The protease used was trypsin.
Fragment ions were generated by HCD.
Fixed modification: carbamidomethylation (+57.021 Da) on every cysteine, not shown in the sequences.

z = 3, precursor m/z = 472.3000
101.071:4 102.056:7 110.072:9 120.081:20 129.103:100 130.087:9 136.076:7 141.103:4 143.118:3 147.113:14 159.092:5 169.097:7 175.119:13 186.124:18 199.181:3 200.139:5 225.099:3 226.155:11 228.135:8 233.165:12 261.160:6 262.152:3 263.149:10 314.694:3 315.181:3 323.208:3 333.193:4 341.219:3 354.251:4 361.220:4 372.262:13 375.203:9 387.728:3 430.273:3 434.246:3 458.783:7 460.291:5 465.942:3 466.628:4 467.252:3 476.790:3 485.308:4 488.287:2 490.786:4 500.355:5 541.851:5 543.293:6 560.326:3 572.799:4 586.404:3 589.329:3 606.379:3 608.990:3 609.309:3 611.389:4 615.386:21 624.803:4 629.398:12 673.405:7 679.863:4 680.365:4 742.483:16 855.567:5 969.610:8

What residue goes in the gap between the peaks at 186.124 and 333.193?
Delta = 147.069; match: phenylalanine (F) (residue mass 147.068).

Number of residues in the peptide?
12 residues.

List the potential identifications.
{"GKFLNILEKPKK": "confident, 99%"}

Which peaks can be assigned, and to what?
147.113 y1 | 372.262 y3 | 500.355 y4 | 629.398 y5 | 742.483 y6 | 855.567 y7 | 969.610 y8 | 485.308 y8^2+ | 541.851 y9^2+ | 615.386 y10^2+ | 186.124 b2 | 333.193 b3 | 560.326 b5 | 673.405 b6 | 129.103 y1-18 | 130.087 y1-17 | 354.251 y3-18 | 611.389 y5-18 | 606.379 y10-18^2+ | 169.097 b2-17 | 315.181 b3-18 | 543.293 b5-17 | 466.628 prec-17^3+ | 341.219 internal LNI | 375.203 internal FLN | 488.287 internal FLNI | 102.056 Imm-E | 120.081 Imm-F